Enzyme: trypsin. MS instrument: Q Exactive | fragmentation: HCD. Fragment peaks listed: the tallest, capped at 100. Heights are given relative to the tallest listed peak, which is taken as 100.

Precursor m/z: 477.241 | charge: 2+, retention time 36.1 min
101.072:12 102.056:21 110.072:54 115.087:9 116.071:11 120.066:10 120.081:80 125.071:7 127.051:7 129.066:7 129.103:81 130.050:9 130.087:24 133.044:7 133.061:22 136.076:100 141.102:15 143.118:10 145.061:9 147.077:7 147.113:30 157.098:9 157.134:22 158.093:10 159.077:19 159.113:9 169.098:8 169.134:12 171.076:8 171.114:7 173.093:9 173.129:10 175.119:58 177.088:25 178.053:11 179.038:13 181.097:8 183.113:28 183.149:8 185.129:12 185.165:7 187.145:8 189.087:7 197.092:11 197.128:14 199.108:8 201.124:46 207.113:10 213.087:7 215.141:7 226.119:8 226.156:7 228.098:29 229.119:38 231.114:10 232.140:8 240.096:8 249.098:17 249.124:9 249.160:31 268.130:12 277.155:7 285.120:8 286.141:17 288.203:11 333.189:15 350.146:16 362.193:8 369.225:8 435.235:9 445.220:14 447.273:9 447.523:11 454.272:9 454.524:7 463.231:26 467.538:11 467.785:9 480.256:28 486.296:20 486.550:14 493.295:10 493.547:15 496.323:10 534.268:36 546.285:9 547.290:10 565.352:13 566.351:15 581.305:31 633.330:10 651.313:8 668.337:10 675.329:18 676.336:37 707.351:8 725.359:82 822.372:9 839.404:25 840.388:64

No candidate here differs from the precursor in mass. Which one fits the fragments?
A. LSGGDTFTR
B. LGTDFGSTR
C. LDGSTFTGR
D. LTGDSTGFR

C, sequence LDGSTFTGR. Count the b and y ions that match: 3 for A, 3 for B, 10 for C and 4 for D.

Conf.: confident, 99%
What each peak is:
120.081	imm. F
158.093	y1-NH3
175.119	y1
201.124	a2
229.119	b2
232.140	y2
268.130	b3-H2O
286.141	b3
333.189	y3
463.231	y4-NH3
480.256	y4
581.305	y5
651.313	y6-NH3
668.337	y6
707.351	y7-H2O
725.359	y7
822.372	y8-H2O
840.388	y8